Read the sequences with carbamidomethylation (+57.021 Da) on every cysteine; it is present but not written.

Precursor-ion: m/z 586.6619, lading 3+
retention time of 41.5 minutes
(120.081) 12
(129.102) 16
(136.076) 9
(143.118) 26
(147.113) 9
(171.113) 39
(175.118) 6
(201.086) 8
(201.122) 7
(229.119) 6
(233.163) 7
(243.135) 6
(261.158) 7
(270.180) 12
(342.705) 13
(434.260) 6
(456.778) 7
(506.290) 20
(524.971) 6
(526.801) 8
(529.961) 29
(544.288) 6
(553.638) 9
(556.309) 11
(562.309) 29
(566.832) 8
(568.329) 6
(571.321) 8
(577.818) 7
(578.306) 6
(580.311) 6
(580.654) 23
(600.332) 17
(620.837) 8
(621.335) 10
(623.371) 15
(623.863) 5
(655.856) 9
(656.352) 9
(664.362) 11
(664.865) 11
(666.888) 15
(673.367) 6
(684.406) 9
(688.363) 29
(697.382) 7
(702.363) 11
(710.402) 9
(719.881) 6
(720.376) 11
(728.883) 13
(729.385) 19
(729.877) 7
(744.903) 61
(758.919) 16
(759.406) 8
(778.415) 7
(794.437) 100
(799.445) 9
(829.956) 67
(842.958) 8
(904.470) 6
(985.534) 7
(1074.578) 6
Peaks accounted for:
147.113 → y_1 +K
434.260 → y_4 +SVT
571.321 → y_5 +H
684.406 → y_6 +I
342.705 → y_6 2+
688.363 → y_11 2+
744.903 → y_12 2+ +I
794.437 → y_13 2+ +V
529.961 → y_13 3+
829.956 → y_14 2+ +A
553.638 → y_14 3+
171.113 → b_2 +VA
270.180 → b_3 +V
1074.578 → b_9
129.102 → y_1-H2O
697.382 → b_12-H2O 2+
143.118 → a_2
580.654 → p-H2O 3+
201.122 → int. VT
229.119 → int. LD
233.163 → int. FL-CO
261.158 → int. FL
120.081 → immonium F
First choice: VAVICRFLDIHSVTK
Match confidence: confident, 99%
Molecular formula: C79H132N22O21S | Error: -1.1 ppm | Matched intensity: 56% | Bonds covered: 8 of 14 | Measured neutral mass: 1756.964 Da

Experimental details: The sample: run type: standard. The fragments were produced by HCD. Material: synthetic peptides.